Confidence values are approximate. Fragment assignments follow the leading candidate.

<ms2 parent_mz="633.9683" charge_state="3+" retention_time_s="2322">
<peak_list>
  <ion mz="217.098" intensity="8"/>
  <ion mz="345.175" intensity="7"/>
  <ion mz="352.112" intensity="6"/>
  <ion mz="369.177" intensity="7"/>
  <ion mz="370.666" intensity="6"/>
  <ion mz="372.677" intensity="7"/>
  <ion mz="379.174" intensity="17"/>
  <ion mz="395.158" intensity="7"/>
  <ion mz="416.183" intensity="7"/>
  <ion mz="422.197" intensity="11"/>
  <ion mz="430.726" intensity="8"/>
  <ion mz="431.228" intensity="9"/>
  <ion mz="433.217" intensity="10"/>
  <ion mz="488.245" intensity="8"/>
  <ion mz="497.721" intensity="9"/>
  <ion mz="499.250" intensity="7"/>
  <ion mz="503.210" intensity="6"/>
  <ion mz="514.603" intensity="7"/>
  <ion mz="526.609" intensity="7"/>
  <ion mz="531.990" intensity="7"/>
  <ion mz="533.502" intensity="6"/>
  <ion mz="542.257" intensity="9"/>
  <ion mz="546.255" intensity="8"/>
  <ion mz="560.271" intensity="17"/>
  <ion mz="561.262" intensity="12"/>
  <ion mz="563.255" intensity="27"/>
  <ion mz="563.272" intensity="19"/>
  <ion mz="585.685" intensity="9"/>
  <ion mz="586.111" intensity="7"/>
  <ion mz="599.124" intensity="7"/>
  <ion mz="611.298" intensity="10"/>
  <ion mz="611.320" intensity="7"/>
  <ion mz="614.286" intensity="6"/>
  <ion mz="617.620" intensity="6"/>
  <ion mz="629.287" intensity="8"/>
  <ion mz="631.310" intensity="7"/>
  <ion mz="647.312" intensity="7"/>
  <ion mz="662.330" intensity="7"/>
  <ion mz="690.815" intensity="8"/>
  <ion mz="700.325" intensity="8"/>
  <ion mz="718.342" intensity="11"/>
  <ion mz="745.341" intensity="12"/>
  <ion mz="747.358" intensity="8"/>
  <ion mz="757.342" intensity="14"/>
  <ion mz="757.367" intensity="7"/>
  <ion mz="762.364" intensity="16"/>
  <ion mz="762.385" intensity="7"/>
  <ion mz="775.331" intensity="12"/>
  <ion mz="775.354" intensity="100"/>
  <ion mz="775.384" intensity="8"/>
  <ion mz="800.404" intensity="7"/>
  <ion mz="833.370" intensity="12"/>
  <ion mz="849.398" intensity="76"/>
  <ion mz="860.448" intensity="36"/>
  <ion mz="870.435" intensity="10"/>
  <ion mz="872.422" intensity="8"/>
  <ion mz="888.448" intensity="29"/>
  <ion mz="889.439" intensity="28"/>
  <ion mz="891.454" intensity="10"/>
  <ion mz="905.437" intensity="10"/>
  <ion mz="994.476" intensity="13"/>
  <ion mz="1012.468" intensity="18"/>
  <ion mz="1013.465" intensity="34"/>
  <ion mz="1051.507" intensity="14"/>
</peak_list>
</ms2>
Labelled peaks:
y5	563.272
y7	762.364
y8	849.398
y9	1012.468
b3	345.175
b5	560.271
b6	631.310
b7	718.342
b8	775.354
b9	888.448
b10	1051.507
y5-NH3	546.255
y7-NH3	745.341
y7-H2O(2+)	372.677
y9-H2O(2+)	497.721
b5-H2O	542.257
b6-NH3	614.286
b7-H2O	700.325
b8-H2O	757.342
b8-H2O(2+)	379.174
b9-H2O	870.435
b11-NH3(2+)	561.262
a9	860.448
internal ESQA	416.183
Candidate sequences: {"KSESQASGIYSQAEAESK": "99%"}
Modifications: none
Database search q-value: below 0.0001
Taxon: Schizosaccharomyces pombe
Residues whose order the peaks leave open: K1-E3, S4-Q5, Q12-A13, E14-K18

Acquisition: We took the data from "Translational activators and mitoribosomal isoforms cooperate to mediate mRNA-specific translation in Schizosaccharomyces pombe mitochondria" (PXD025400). Sample organism: Schizosaccharomyces pombe 927. Recorded for this sample: material: mitochondria; extract: anti-cMyc immunoprecipitate. The digesting enzyme was trypsin. Spectra were acquired on timsTOF Pro.